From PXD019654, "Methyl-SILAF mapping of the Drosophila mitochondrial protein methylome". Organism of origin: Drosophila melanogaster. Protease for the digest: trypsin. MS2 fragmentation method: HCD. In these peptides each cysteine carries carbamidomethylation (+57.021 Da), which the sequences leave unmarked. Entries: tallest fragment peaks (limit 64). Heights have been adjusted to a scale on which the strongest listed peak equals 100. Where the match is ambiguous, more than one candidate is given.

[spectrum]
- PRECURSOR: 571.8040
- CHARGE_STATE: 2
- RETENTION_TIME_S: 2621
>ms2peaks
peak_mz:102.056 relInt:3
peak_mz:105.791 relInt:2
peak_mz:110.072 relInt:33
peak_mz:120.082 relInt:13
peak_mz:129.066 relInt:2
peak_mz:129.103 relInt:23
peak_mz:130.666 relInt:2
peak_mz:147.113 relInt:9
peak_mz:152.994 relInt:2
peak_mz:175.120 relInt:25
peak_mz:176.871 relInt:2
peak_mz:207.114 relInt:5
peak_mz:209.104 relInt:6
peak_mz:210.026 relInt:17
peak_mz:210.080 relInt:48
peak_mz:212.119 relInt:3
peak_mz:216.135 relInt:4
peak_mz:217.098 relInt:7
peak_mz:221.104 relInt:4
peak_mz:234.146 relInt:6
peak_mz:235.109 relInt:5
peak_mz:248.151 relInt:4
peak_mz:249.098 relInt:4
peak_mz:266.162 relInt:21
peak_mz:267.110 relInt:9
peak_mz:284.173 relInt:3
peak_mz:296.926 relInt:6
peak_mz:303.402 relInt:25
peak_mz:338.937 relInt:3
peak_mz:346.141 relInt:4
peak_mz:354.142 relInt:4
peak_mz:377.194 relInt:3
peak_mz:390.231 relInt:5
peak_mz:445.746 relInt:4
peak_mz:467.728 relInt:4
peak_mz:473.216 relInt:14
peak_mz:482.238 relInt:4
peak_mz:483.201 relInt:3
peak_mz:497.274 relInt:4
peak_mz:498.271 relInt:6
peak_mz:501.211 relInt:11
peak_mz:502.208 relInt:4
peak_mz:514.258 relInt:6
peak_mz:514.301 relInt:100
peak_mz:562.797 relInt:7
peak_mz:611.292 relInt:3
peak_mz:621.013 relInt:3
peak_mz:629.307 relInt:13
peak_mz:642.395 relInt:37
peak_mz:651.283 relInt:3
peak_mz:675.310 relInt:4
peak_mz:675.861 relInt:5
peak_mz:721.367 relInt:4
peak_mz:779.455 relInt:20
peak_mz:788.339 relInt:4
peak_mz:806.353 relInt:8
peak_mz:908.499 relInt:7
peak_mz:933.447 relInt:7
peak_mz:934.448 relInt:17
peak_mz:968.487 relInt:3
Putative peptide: FSEHKPIER
P(correct): 99%
PTMs: none
Elemental formula: C51H79N15O15
Calculated monoisotopic mass: 1141.5880 Da
Precursor error: +4.8 ppm
Matched intensity: 61%
Backbone bonds with an ion: 6 of 8
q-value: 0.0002
Neutral mass: 1141.593 Da
Residues whose order the peaks leave open: P6-E8
Labelled peaks: 514.301 [y4] | 642.395 [y5] | 110.072 [imm(H)] | 175.120 [y1] | 266.162 [internal HK] | 779.455 [y6] | 473.216 [a4] | 120.082 [imm(F)] | 629.307 [b5] | 501.211 [b4] | 267.110 [internal EH] | 217.098 [b2-H2O] | 908.499 [y7] | 562.797 [precursor-H2O 2+] | 498.271 [y8 2+] | 235.109 [b2] | 207.114 [a2] | 390.231 [y6 2+] | 445.746 [y7-H2O 2+] | 497.274 [y4-NH3] | 354.142 [internal SEH] | 346.141 [b3-H2O] | 249.098 [internal EH-H2O] | 482.238 [internal SEHK] | 968.487 [b8] | 102.056 [imm(E)] | 483.201 [b4-H2O] | 611.292 [b5-H2O]